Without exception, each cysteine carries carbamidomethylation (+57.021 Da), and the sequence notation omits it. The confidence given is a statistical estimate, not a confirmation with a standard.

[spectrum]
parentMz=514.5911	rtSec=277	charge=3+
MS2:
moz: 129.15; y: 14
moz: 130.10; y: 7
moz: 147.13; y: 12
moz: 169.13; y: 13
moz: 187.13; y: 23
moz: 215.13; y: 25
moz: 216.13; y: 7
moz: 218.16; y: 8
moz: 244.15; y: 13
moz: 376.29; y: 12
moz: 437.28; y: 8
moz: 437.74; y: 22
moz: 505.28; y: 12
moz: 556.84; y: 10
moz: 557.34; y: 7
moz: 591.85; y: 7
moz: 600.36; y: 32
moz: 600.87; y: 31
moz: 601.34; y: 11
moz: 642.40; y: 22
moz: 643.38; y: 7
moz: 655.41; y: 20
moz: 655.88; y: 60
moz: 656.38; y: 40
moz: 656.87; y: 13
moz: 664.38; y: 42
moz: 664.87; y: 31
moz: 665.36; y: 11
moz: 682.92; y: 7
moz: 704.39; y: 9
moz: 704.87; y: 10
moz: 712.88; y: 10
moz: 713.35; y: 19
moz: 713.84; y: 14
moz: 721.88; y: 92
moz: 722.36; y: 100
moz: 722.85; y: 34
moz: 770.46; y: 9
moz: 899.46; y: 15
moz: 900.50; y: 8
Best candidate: VDQSNVEKHESAAK (99%)
Elemental formula: C63H104N20O25
Theoretical neutral mass: 1540.7481 Da
Error: +2.2 ppm
Explained intensity: 43%
Bond coverage: 11 of 13
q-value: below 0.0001
From protein: 4Fe-4S ferredoxin iron-sulfur binding domain protein (Nmar_0238, A9A306)
Residues: 148-161
Species: Nitrosopumilus maritimus
Measured neutral mass: 1540.751 Da
Peak identities:
147.13	y1
218.16	y2
376.29	y4
505.28	y5
642.40	y6
770.46	y7
899.46	y8
556.84	y10++
600.36	y11++
664.38	y12++
721.88	y13++
215.13	b2
900.50	b8
129.15	y1-H2O
655.41	y12-H2O++
712.88	y13-H2O++
187.13	a2

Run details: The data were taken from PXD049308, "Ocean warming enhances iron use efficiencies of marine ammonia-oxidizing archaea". Taxon: Nitrosopumilus maritimus SCM1. The sample: strain: SCM1; material: whole cells; medium: trace metal clean medium with 1 mM ammonia. Proteins were digested with trypsin. Instrument of acquisition: Orbitrap Fusion. Low-resolution MS/MS; allow 0.5 m/z on fragment masses.